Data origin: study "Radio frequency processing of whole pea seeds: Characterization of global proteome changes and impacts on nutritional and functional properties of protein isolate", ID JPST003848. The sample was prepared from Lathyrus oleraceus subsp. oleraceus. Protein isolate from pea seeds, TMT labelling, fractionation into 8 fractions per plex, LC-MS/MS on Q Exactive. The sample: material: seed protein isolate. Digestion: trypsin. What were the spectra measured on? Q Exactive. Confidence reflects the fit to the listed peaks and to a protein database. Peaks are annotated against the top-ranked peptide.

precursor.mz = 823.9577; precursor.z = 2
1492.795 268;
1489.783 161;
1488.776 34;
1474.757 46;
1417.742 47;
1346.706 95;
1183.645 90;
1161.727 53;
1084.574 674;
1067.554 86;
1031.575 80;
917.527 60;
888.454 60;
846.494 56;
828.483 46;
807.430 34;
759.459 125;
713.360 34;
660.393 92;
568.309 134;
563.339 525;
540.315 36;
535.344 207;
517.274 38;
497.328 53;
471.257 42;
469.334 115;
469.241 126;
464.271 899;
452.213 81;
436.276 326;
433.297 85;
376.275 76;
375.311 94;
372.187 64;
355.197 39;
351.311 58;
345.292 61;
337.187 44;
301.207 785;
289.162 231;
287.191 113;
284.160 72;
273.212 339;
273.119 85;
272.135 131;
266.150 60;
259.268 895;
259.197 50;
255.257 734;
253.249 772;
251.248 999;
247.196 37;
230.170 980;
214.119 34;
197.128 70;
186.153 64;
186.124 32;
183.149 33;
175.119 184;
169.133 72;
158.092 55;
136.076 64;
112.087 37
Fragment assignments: 175.119 [y1], 289.162 [y2], 517.274 [y4], 888.454 [y8], 1084.574 [y10], 1183.645 [y11], 1346.706 [y12], 301.207 [b1], 464.271 [b2], 563.339 [b3], 660.393 [b4], 759.459 [b5], 846.494 [b6], 917.527 [b7], 1031.575 [b8], 158.092 [y1-17], 272.135 [y2-17], 713.360 [y6-17], 1067.554 [y10-17], 828.483 [b6-18], 273.212 [a1], 436.276 [a2], 535.344 [a3], 169.133 [internal VP-28], 186.124 [internal NV-28], 197.128 [internal VP], 214.119 [internal NV], 266.150 [internal PVS-18], 273.119 [internal SAN], 284.160 [internal PVS], 355.197 [internal PVSA], 372.187 [internal VSAN], 469.241 [internal PVSAN], 568.309 [internal PVSANV], 112.087 [imm(R-17)], 136.076 [imm(Y)], 230.170 [tag ion]
Suggested sequence: [+229.1629]-AYVPVSANVVENR [99%]
Mods: a TMT 6/10/11-plex tag on the N-terminus; From protein: Seed biotin-containing protein SBP65 (KIW84_057599, A0A9D4X1H4); Protein positions: 96-108; Protein's organism: Pisum sativum; Residues the ladder does not order: V10-E11